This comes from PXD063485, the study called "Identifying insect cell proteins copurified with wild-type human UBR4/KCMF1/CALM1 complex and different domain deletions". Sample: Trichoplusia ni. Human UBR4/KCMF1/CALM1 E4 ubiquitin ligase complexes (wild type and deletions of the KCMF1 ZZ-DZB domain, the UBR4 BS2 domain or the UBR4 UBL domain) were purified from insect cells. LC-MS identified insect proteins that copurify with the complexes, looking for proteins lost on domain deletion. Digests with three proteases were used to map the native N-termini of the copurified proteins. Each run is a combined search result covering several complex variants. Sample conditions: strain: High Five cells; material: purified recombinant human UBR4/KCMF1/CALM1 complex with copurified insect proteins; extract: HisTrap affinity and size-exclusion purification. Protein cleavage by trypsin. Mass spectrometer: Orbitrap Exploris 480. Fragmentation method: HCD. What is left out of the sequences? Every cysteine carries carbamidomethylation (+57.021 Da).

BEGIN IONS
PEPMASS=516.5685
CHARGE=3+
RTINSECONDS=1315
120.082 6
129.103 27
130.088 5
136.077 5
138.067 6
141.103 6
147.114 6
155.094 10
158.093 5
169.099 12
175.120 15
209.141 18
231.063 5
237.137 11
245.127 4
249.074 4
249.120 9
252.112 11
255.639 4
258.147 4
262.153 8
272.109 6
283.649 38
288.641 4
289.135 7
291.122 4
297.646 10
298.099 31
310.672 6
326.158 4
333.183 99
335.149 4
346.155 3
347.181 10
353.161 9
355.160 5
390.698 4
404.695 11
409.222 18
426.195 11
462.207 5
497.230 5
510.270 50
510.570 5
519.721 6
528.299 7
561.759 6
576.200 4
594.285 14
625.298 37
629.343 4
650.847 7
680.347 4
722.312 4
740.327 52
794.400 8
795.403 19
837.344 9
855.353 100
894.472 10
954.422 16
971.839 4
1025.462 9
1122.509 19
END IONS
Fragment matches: 175.120 (y1); 262.153 (y2); 409.222 (y3); 510.270 (y4); 255.639 (y4^2); 625.298 (y5); 740.327 (y6); 855.353 (y7); 954.422 (y8); 1025.462 (y9); 1122.509 (y10); 561.759 (y10^2); 298.099 (b2); 426.195 (b3); 594.285 (b5); 297.646 (b5^2); 347.181 (b6^2); 404.695 (b7^2); 462.207 (b8^2); 519.721 (b9^2); 158.093 (y1-NH3); 245.127 (y2-NH3); 722.312 (y6-H2O); 837.344 (y7-H2O); 288.641 (b5-H2O^2); 289.135 (b5-NH3^2); 510.570 (p-H2O^3); 141.103 (PA-CO internal); 169.099 (PA internal); 231.063 (DD internal); 120.082 (Imm-F)
Sequence: HCKPAVDDDTFSR
Confidence in the match: very high, 99%
Modified residues: only the fixed ones; Precursor mass error: +0.1 ppm; Bond coverage: 11 of 12; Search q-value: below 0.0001; Taxon: Trichoplusia ni